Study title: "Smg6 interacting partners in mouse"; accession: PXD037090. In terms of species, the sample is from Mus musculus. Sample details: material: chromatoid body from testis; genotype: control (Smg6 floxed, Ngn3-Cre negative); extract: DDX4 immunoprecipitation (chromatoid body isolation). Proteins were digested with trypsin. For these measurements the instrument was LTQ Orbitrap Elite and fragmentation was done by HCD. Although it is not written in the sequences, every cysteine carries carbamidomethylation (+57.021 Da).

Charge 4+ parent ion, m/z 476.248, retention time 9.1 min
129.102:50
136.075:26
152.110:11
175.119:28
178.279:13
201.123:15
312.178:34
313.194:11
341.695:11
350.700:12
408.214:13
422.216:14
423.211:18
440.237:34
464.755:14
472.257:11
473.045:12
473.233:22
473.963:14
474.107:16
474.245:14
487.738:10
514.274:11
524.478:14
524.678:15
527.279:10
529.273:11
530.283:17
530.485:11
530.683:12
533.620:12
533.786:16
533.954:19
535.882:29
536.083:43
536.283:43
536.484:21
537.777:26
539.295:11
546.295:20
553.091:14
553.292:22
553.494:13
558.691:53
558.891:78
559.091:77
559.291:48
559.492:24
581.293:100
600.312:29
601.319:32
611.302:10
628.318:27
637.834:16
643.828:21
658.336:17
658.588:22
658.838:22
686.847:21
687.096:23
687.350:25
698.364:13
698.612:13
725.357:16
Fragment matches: 175.119 (y1), 472.257 (y7²⁺), 537.777 (y8²⁺), 581.293 (y9²⁺), 637.834 (y10²⁺), 514.274 (b4), 628.318 (b5)
Proposed sequence: TRQQNISMQRQENLR - 90%
Elemental formula: C75H132N30O26S | Calculated mass: 1900.9650 Da | Share of listed intensity explained: 15% | Species: Mus musculus